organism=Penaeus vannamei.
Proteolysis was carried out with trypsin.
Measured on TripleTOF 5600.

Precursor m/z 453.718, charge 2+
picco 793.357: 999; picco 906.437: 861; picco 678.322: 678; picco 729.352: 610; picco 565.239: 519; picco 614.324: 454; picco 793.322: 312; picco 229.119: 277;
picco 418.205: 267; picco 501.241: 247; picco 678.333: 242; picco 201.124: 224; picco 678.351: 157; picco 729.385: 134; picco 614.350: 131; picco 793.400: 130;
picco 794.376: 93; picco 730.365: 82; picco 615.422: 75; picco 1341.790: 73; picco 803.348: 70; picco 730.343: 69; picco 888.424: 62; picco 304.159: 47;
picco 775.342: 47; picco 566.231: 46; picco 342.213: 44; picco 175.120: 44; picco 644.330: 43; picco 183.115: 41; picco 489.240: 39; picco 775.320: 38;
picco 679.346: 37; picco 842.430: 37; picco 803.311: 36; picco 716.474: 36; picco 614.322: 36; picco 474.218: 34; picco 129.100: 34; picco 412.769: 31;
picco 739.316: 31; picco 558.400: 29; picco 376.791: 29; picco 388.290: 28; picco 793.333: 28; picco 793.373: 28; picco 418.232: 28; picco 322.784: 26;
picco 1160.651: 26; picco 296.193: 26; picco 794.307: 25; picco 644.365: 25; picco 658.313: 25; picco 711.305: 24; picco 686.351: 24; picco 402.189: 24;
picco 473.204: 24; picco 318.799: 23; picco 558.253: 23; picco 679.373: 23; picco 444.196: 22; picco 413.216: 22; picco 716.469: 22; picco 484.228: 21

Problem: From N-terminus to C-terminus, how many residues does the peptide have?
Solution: It has 7 residues.

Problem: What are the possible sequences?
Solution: IDIM(+15.99)NER, 0.90

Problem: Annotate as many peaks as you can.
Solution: 793.357 = y6, 906.437 = precursor, 678.322 = y5, 729.352 = y6-CH4SO, 565.239 = y4, 614.324 = y5-CH4SO, 229.119 = b2, 418.205 = y3, 501.241 = y4-CH4SO, 201.124 = a2, 304.159 = y2, 775.342 = y6-H2O, 175.120 = y1, 489.240 = b4
Probably mixed in: KATVEDTGGILKK, charge 3, m/z 453.93; its peaks: 388.290 = y3, 558.400 = y5, 615.422 = y6, 644.330 = b6, 716.469 = y7, 1160.651 = y11